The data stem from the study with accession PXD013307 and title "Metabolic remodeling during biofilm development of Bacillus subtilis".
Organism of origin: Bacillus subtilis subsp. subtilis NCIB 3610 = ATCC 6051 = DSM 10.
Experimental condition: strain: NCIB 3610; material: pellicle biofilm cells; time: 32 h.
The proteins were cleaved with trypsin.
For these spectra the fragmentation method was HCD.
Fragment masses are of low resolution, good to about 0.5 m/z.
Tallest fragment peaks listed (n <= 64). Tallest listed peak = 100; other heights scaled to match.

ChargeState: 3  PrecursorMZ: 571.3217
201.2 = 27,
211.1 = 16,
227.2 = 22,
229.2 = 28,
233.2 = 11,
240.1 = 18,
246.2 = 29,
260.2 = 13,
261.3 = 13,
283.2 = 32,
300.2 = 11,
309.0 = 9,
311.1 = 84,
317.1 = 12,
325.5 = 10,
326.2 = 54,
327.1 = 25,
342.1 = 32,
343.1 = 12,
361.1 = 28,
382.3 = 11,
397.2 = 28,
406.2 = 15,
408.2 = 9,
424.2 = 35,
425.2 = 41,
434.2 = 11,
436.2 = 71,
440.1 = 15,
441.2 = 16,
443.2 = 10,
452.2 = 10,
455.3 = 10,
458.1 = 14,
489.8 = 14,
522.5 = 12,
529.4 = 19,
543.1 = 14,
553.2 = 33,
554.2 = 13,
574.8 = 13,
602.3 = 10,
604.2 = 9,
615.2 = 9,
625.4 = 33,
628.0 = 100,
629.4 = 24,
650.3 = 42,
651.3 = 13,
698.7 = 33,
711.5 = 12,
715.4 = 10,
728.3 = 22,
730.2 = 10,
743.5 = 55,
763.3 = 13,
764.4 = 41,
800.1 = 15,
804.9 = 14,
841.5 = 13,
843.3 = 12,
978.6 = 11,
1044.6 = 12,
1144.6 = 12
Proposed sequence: LIDLLSFM(+15.99)LPSYKR
ID confidence: 99%
Error: +3.2 ppm
Explained intensity: 22%
Backbone bonds with an ion: 9 of 13
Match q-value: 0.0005
From protein: Nucleotide-binding protein YvcJ (yvcJ, O06973)
Taxon: Bacillus subtilis
Observed mass: 1710.943 Da
Annotation:
201.2 = 27 [none],
211.1 = 16 [none],
227.2 = 22 [b2],
229.2 = 28 [none],
233.2 = 11 [none],
240.1 = 18 [none],
246.2 = 29 [none],
260.2 = 13 [none],
261.3 = 13 [none],
283.2 = 32 [none],
300.2 = 11 [none],
309.0 = 9 [none],
311.1 = 84 [none],
317.1 = 12 [none],
325.5 = 10 [none],
326.2 = 54 [none],
327.1 = 25 [none],
342.1 = 32 [b3],
343.1 = 12 [none],
361.1 = 28 [none],
382.3 = 11 [y6^2+ or y9^3+],
397.2 = 28 [none],
406.2 = 15 [none],
408.2 = 9 [none],
424.2 = 35 [none],
425.2 = 41 [none],
434.2 = 11 [none],
436.2 = 71 [none],
440.1 = 15 [none],
441.2 = 16 [none],
443.2 = 10 [none],
452.2 = 10 [none],
455.3 = 10 [b4],
458.1 = 14 [none],
489.8 = 14 [none],
522.5 = 12 [none],
529.4 = 19 [y8^2+],
543.1 = 14 [none],
553.2 = 33 [y4],
554.2 = 13 [y4 isotope],
574.8 = 13 [none],
602.3 = 10 [none],
604.2 = 9 [none],
615.2 = 9 [none],
625.4 = 33 [none],
628.0 = 100 [none],
629.4 = 24 [y10^2+],
650.3 = 42 [y5],
651.3 = 13 [y5 isotope],
698.7 = 33 [none],
711.5 = 12 [none],
715.4 = 10 [none],
728.3 = 22 [none],
730.2 = 10 [none],
743.5 = 55 [y12^2+],
763.3 = 13 [y6],
764.4 = 41 [none],
800.1 = 15 [y13^2+],
804.9 = 14 [none],
841.5 = 13 [none],
843.3 = 12 [none],
978.6 = 11 [none],
1044.6 = 12 [none],
1144.6 = 12 [y9]